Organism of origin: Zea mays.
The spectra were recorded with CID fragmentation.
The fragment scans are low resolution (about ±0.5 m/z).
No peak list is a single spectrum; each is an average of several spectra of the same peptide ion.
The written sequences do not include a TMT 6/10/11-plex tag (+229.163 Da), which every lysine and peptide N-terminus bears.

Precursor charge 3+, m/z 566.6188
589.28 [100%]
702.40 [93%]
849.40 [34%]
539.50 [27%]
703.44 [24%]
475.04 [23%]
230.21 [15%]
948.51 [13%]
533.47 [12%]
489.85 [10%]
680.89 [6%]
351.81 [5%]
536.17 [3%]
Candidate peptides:
* YVGHYM[+15.9949]LGGHYR | 90%
Mods: oxidation on M6
Elemental formula: C75[13C]4H113N20[15N]O19S
Backbone bonds with an ion: 4 of 11
Labelled peaks:
y5 589.28
y6 702.40
y7 or b5 849.40
y6 13C 703.44
y3 475.04
b6-H2O(2+) 489.85
b10(2+) 680.89
y6(2+) 351.81